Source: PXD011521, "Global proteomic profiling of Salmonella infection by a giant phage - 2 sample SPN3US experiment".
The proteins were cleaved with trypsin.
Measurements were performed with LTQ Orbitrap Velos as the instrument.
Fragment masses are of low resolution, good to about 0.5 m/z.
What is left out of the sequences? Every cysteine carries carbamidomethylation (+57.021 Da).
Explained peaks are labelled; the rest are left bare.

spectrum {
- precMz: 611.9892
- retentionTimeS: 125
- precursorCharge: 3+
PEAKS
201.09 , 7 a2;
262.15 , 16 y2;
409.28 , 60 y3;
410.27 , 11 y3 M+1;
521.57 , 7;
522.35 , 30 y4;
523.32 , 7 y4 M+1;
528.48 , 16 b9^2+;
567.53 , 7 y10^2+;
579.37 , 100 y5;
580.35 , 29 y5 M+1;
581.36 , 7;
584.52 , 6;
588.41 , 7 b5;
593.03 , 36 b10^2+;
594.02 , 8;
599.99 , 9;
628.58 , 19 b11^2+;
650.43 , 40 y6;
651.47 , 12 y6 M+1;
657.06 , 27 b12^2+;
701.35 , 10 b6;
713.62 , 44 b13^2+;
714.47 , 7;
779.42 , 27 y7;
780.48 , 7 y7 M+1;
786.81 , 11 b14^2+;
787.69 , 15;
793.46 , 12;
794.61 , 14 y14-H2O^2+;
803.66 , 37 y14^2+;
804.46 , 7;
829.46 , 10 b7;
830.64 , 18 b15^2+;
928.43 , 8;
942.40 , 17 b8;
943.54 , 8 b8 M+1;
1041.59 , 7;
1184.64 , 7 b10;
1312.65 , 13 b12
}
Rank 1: DLSE[Methyl]ELQILEAGLFSR
Reliability: low
Other possibilities: DLSEE[Methyl]LQILEAGLFSR (low)
These differ only in where the modification sits.
Observed mass: 1832.946 Da